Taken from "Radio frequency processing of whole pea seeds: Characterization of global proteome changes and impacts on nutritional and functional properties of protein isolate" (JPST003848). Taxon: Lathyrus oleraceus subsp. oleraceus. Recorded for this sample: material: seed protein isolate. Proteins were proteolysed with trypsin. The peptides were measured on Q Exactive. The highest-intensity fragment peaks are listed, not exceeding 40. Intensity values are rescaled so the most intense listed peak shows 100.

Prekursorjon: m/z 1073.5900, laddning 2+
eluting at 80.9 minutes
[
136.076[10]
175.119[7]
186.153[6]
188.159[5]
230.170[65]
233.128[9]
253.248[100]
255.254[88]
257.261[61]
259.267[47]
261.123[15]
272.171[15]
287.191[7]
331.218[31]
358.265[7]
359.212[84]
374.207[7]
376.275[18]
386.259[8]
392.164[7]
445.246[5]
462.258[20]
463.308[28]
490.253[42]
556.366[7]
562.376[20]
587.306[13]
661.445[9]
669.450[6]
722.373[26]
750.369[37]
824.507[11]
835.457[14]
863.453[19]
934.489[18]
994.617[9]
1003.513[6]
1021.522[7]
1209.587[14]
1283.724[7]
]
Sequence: (tmt)-EMPYIASMGIYVVSK(tmt)
Confidence in the match: confident
Modifications: a TMT 6/10/11-plex tag on the N-terminus and a TMT 6/10/11-plex tag on K15; Chemical formula: C93[13C]8H162N18[15N]2O26S2; Monoisotopic mass: 2145.1620 Da; Mass error: +1.6 ppm; Explained intensity: 61%; Precursor neutral mass: 2145.165 Da
Labelled peaks:
[
136.076[10] <imm. Y>
175.119[7] <?>
186.153[6] <?>
188.159[5] <?>
230.170[65] <whole tag>
233.128[9] <internal PY-CO>
253.248[100] <?>
255.254[88] <?>
257.261[61] <?>
259.267[47] <?>
261.123[15] <internal PY>
272.171[15] <?>
287.191[7] <?>
331.218[31] <a1>
358.265[7] <y1-H2O>
359.212[84] <b1>
374.207[7] <internal PYI>
376.275[18] <y1>
386.259[8] <?>
392.164[7] <internal MPY>
445.246[5] <internal PYIA>
462.258[20] <a2>
463.308[28] <y2>
490.253[42] <b2>
556.366[7] <?>
562.376[20] <y3>
587.306[13] <b3>
661.445[9] <y4>
669.450[6] <?>
722.373[26] <a4>
750.369[37] <b4>
824.507[11] <y5>
835.457[14] <a5>
863.453[19] <b5>
934.489[18] <b6>
994.617[9] <y7>
1003.513[6] <b7-H2O>
1021.522[7] <b7>
1209.587[14] <b9>
1283.724[7] <y10>
]